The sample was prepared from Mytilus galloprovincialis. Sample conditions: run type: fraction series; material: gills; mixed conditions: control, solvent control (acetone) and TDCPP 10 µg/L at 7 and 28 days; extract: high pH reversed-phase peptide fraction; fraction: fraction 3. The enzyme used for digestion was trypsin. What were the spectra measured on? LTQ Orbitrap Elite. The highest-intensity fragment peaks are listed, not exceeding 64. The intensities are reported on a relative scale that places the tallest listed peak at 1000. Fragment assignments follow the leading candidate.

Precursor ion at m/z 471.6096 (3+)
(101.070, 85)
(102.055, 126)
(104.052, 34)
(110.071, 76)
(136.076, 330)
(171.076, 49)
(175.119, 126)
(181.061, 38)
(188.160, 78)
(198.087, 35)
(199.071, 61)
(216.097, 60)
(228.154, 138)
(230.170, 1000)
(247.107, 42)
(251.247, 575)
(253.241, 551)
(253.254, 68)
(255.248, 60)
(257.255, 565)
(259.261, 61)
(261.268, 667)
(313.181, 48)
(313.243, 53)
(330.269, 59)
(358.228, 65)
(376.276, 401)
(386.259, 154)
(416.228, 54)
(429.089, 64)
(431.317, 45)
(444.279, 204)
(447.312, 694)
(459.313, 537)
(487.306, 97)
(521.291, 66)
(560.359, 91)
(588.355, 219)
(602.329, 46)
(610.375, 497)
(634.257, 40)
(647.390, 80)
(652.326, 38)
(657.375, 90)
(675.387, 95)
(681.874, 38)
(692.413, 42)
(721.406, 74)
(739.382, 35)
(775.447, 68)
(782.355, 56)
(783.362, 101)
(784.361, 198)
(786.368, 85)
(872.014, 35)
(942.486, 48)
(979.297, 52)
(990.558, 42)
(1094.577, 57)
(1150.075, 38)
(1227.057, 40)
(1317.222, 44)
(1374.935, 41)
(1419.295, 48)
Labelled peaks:
immonium Q 101.070
immonium E 102.055
immonium Y 136.076
cleaved tag 230.170
y1 376.276
a2 431.317
y2 447.312
b2 459.313
a3 560.359
b3 588.355
y3 610.375
a4 647.390
b4-H2O 657.375
b4 675.387
y4-NH3 721.406
Ranking:
1. TK(tmt)ESQYAK(tmt) 99%
Elemental formula: C57[13C]8H107N13[15N]2O19
Calculated monoisotopic mass: 1411.8077 Da
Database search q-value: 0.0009
Source protein: Dolichyl-diphosphooligosaccharide--protein glycosyltransferase subunit 2 (MGAL_10B046486, A0A8B6DX16)